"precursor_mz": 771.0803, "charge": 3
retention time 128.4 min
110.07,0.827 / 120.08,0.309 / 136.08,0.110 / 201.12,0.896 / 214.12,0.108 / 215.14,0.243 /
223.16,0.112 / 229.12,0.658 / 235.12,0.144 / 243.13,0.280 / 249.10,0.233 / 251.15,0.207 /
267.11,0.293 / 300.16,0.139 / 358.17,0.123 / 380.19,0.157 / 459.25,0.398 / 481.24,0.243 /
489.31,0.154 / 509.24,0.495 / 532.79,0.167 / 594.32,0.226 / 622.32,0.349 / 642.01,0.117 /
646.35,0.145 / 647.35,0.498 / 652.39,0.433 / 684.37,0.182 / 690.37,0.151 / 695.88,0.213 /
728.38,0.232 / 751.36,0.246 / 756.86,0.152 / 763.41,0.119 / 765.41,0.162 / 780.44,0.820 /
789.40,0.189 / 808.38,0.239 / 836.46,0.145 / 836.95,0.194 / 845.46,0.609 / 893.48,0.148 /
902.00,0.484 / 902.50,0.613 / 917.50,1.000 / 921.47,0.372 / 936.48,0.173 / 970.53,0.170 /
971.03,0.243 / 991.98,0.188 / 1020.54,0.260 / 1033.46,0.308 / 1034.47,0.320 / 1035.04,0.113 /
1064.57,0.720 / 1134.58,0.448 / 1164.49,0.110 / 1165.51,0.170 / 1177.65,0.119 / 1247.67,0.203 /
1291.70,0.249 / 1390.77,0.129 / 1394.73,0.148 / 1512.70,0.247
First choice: LEEHLEGIVNIFHQYSVRK, near certain
PTMs: none; Calculated mass: 2310.2121 Da; Precursor error: +3.0 ppm; Matched intensity: 77%; Taxon: Homo sapiens; Measured neutral mass: 2310.219 Da; Order not fixed by the main ion series: L1-E2, S16-K19
Annotation:
110.07  Imm-H
120.08  Imm-F
136.08  Imm-Y
214.12  internal VN
215.14  a2
223.16  internal HL-28
243.13  b2
249.10  internal EH-18
251.15  internal HL
267.11  internal EH
300.16  internal LEG
380.19  internal EHL
459.25  y7^2
481.24  a4
489.31  y4
509.24  b4
532.79  y8^2
594.32  a5
622.32  b5
646.35  y10^2
647.35  y16^3
652.39  y5
690.37  y17^3
695.88  y11^2
751.36  b6
763.41  y6-17
765.41  precursor-17^3
780.44  y6
808.38  b7
836.46  y14-18^2
836.95  y14-17^2
845.46  y14^2
893.48  y15-17^2
902.00  y15^2
902.50  y15^2 13C
917.50  y7
921.47  b8
970.53  y16^2
971.03  y16^2 13C
1020.54  b9
1035.04  y17^2
1064.57  y8
1134.58  b10
1177.65  y9
1247.67  b11
1291.70  y10
1390.77  y11
1394.73  b12

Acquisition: Sample from Homo sapiens. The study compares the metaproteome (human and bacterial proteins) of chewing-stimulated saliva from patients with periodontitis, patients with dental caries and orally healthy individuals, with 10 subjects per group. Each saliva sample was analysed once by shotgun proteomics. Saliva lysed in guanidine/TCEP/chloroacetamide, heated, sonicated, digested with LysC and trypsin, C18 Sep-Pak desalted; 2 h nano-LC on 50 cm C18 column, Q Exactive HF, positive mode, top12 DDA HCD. The sample: material: stimulated saliva; extract: LysC and trypsin digest; method: nano-LC C18 reversed phase, Q Exactive HF, top12 DDA HCD. Peptides were produced with trypsin as the protease. Fragmentation technique: HCD.